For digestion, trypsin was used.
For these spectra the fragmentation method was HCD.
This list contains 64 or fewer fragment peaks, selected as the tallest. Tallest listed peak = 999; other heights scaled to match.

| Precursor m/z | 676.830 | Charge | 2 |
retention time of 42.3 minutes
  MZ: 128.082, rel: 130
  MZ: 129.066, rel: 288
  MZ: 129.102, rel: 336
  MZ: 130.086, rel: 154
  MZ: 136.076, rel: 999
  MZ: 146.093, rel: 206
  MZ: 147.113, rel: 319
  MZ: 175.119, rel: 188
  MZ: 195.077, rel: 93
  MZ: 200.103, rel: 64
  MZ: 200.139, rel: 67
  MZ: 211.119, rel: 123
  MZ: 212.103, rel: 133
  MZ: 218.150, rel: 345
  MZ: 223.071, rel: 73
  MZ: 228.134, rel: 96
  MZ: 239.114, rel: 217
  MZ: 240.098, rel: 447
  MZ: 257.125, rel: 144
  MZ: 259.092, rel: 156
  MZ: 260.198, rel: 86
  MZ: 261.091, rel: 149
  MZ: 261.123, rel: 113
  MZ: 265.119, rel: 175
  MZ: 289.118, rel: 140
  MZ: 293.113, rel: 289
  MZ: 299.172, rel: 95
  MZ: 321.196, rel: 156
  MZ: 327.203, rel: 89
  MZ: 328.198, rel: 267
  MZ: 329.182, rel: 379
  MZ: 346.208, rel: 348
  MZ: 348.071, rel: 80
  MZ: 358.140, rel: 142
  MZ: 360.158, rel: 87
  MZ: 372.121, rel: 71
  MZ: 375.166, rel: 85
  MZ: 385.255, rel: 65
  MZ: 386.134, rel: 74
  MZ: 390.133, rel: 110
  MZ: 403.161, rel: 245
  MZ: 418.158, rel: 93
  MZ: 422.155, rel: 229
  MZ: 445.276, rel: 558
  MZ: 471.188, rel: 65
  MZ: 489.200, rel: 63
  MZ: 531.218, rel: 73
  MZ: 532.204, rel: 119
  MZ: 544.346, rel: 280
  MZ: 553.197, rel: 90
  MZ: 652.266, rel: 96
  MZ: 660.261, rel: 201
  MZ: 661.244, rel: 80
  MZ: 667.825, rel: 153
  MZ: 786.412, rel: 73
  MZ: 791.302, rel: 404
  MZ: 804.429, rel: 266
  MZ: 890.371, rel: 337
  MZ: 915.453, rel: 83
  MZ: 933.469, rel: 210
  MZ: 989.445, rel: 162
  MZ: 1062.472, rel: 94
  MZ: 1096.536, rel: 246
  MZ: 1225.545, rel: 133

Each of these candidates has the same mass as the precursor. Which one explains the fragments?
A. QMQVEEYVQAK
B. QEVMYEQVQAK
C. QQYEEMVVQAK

C - QQYEEMVVQAK. Series b and y, matched ions: 4 for A, 4 for B and 9 for C.

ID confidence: 0.99
Peak labels: 129.102 [y(1)-H2O] | 130.086 [y(1)-NH3] | 136.076 [imm(Y)] | 147.113 [y(1)] | 200.103 [int. QA] | 200.139 [y(2)-H2O] | 218.150 [y(2)] | 228.134 [int. VQ] | 239.114 [b(2)-H2O] | 240.098 [b(2)-NH3] | 257.125 [b(2)] | 259.092 [int. EE] | 261.091 [int. EM] | 265.119 [int. YE-CO] | 293.113 [int. YE] | 299.172 [int. VQA] | 327.203 [int. VVQ] | 328.198 [y(3)-H2O] | 329.182 [y(3)-NH3] | 346.208 [y(3)] | 360.158 [int. EMV] | 372.121 [int. EEM-H2O] | 390.133 [int. EEM] | 403.161 [b(3)-NH3] | 422.155 [int. YEE] | 445.276 [y(4)] | 489.200 [int. EEMV] | 531.218 [b(4)-H2O] | 532.204 [b(4)-NH3] | 544.346 [y(5)] | 553.197 [int. YEEM] | 660.261 [b(5)-H2O] | 661.244 [b(5)-NH3] | 667.825 [p-H2O 2+] | 786.412 [y(7)-H2O] | 791.302 [b(6)-H2O] | 804.429 [y(7)] | 890.371 [b(7)-H2O] | 915.453 [y(8)-H2O] | 933.469 [y(8)] | 989.445 [b(8)-H2O] | 1096.536 [y(9)]